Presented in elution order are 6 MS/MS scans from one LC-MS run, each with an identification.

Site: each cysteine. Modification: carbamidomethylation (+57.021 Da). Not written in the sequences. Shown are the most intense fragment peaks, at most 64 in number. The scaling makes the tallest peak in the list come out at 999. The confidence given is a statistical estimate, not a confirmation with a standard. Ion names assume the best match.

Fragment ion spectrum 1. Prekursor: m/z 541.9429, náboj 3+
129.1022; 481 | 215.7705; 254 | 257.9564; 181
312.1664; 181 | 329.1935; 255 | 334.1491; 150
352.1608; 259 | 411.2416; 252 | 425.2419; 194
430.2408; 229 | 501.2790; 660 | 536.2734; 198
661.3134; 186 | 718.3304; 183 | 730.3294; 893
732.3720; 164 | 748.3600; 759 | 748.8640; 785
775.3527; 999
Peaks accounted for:
  775.35 y_8
  748.86 y_15^2+i
  748.36 y_15^2
  501.28 y_5
  329.19 y_3
  430.24 y_4
  536.27 prec-NH3^3
  425.24 b_8^2
  661.31 y_6
  718.33 y_7
  312.17 y_3-NH3
Interpretation: KHRSPGSVGGCATPGR
Estimated probability: 90%
Modifications: only the fixed ones
Stretches of unproven order: H2-V8, P14-R16

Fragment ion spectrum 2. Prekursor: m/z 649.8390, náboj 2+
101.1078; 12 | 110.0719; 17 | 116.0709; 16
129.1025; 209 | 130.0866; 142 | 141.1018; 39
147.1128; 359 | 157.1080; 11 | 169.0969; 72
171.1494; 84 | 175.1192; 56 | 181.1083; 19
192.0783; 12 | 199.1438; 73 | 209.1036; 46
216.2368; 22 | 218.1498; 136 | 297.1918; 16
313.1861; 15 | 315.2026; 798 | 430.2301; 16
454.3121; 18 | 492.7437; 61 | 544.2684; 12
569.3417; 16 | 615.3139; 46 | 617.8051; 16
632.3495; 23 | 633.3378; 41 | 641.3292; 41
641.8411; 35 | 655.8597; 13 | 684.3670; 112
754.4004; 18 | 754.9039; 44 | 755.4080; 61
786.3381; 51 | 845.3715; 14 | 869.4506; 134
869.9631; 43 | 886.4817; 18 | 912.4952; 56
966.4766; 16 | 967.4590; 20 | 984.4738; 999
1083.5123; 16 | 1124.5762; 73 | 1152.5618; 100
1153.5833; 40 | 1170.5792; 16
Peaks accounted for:
  984.47 b_9
  315.20 y_3
  147.11 y_1
  129.10 y_1-H2O
  130.09 y_1-NH3
  218.15 y_2
  869.45 b_8
  684.37 b_6
  1152.56 b_11
  171.15 a_2
  1124.58 a_11
  199.14 b_2
  169.10 internal PA
  492.74 b_9^2
  755.41 b_7
  615.31 y_6
  641.33 prec-NH3^2
  141.10 internal PA-CO
  967.46 b_9-NH3
  454.31 b_4
  297.19 y_3-H2O
  1083.51 y_10-NH3
  569.34 b_5
  966.48 b_9-H2O
  430.23 y_4
  845.37 y_8
  544.27 y_5
  101.11 K immonium
Interpretation: VVVRDDANDPAK
Estimated probability: 99%
Modifications: none
Stretches of unproven order: V3-R4

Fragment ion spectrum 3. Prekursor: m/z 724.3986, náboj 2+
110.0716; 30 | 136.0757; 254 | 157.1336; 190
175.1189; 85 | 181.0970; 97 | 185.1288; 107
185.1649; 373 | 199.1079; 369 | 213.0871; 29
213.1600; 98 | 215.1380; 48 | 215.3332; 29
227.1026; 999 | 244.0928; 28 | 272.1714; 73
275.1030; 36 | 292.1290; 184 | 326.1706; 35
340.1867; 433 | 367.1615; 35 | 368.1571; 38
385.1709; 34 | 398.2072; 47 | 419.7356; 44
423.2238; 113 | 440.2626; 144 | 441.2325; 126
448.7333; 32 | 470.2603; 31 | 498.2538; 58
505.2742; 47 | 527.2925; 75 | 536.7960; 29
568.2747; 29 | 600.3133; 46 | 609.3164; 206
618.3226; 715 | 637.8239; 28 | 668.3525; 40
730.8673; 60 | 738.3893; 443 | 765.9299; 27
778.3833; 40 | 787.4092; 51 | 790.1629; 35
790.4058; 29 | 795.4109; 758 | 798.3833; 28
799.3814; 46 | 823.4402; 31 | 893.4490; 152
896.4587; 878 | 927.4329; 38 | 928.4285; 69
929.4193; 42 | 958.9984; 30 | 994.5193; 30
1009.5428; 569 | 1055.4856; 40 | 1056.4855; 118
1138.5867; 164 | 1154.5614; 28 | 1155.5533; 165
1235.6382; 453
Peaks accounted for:
  227.10 internal PE
  896.46 y_9
  795.41 y_8
  618.32 y_12^2
  1009.54 y_10
  1235.64 y_12
  738.39 y_7
  340.19 internal PEL
  185.16 a_2
  199.11 internal PE-CO
  609.32 y_12-H2O^2
  1138.59 y_11
  440.26 y_4
  441.23 internal PELT
  213.16 b_2
  175.12 y_1
  527.29 y_5
  272.17 y_2
  498.25 internal PELTG
  215.14 internal LT
  505.27 y_10^2
  398.21 y_8^2
  778.38 y_8-NH3
  326.17 internal VPE
  448.73 y_9^2
Interpretation: IVPELTGPNSPAPR
Estimated probability: 99%
Modifications: none
Stretches of unproven order: I1-V2, P8-N9, P11-A12

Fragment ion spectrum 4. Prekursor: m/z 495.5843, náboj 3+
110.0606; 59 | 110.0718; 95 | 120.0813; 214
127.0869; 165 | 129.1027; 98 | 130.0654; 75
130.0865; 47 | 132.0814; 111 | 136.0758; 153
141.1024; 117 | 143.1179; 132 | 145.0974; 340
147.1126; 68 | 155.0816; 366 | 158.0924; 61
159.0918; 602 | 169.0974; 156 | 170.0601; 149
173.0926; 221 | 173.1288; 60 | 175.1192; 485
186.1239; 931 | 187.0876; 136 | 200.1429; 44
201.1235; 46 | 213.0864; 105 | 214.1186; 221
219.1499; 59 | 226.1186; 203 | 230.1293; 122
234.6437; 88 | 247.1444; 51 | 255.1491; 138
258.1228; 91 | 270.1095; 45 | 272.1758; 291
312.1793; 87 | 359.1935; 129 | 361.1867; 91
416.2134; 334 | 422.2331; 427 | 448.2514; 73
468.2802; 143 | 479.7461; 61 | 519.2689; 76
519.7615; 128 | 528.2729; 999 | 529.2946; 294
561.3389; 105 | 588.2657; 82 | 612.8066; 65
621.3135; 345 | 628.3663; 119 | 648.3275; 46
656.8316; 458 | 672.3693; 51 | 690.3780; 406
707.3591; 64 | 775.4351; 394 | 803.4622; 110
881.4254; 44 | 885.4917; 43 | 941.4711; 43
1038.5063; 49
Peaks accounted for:
  528.27 y_8^2
  159.09 W immonium
  175.12 y_1
  656.83 y_10^2
  422.23 y_6^2
  155.08 b_2-H2O
  621.31 y_9^2
  145.10 a_2
  173.09 b_2
  120.08 F immonium
  226.12 b_3-H2O
  468.28 y_3
  519.76 y_8-NH3^2
  230.13 internal AW-CO
  213.09 internal PD
  110.07 H immonium
  258.12 internal AW
  234.64 y_3^2
  312.18 y_2
  588.27 internal PDLFD
  519.27 y_8-H2O^2
  612.81 y_9-NH3^2
  707.36 y_11^2
  479.75 y_7^2
  158.09 y_1-NH3
  1038.51 y_8-NH3
Interpretation: ATAWPDLFDRHR
Estimated probability: 99%
Modifications: none
Stretches of unproven order: L7-D9
Probable second peptide in the scan: NVFVIGPDK, charge 2, m/z 494.78; its peaks: y_1 147.11, b_2 214.12, y_3 359.19, b_3 361.19, y_4 416.21, y_6 628.37, y_7 775.44

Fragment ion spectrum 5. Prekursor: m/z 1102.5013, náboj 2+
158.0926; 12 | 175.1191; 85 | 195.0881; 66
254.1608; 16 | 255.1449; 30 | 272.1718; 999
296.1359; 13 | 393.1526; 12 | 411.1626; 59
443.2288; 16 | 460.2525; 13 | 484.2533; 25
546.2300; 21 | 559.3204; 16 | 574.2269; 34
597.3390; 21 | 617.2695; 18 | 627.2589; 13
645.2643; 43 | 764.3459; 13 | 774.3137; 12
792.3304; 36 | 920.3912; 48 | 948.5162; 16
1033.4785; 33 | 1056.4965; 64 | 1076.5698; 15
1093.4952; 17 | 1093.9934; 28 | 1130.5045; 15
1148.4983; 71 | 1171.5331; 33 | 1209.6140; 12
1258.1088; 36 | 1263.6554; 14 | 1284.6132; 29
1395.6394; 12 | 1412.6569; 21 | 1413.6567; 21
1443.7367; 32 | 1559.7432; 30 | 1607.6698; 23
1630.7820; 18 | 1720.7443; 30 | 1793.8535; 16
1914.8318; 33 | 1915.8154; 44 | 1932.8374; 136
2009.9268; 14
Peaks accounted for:
  272.17 y_2
  1932.84 b_18
  175.12 y_1
  1148.50 b_10
  195.09 b_2
  1056.50 y_10
  411.16 b_4
  920.39 b_8
  1915.82 b_18-NH3
  645.26 b_6
  792.33 b_7
  574.23 b_5
  1033.48 b_9
  1914.83 b_18-H2O
  1171.53 y_11
  255.14 y_2-NH3
  1559.74 y_14
  1720.74 b_16
  1284.61 y_12
  1093.99 prec-NH3^2
  484.25 y_4
  1607.67 b_15
  1413.66 y_13+i
  1412.66 y_13
  546.23 a_5
  597.34 y_5
  1630.78 y_15
  617.27 a_6
  1093.50 prec-H2O^2
  254.16 y_2-H2O
  1793.85 y_16
  1130.50 b_10-H2O
  2009.93 y_18
  296.14 b_3
  627.26 b_6-H2O
  158.09 y_1-NH3
  1395.64 y_13-NH3
  393.15 b_4-H2O
  774.31 b_7-H2O
Interpretation: HGTDYAFQLDGGSEELPDPR
Estimated probability: 99%
Modifications: none
Stretches of unproven order: H1-G2, G11-E15, P17-D18

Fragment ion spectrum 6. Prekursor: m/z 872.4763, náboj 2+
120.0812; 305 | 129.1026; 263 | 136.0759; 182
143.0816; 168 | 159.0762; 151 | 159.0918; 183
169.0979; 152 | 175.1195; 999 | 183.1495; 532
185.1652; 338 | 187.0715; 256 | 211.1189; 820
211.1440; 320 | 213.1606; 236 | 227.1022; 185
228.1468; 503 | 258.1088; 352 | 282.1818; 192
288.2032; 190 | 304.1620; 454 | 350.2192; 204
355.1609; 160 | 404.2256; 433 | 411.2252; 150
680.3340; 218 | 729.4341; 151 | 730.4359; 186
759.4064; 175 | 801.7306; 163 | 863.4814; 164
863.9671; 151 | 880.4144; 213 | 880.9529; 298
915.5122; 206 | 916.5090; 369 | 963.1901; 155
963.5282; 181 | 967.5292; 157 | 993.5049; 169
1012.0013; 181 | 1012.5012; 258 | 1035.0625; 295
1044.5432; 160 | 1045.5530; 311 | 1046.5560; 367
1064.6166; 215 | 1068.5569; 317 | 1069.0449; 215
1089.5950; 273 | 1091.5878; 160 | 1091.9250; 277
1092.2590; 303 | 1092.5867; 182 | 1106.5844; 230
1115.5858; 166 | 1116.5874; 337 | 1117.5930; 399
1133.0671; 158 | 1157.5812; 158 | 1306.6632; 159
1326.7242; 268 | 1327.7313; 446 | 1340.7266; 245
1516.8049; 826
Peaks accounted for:
  175.12 y_1
  1516.80 y_14
  211.12 b_2-NH3
  228.15 b_2
  404.23 y_4
  258.11 internal EAG
  120.08 F immonium
  1340.73 b_12
  1106.58 y_10
  680.33 y_6
  1064.62 b_10
  880.41 y_8
  282.18 internal PIA
  993.50 y_9
  863.48 prec-H2O^2
  1306.66 y_12
  863.97 prec-NH3^2
  411.23 internal PIAE
Interpretation: ARPIAELIAEFEAGTR
Estimated probability: 99%
Modifications: none
Stretches of unproven order: A1-R2, P3-I4, A5-E6, A9-E10, F11-E12, A13-T15

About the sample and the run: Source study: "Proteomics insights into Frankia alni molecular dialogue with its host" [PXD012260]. The analysed material came from Frankia alni ACN14a. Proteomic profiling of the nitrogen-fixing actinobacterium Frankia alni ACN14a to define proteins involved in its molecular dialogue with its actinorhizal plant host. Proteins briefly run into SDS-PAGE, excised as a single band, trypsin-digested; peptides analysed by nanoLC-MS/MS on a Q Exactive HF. Sample details: strain: ACN14a. The protease used was trypsin.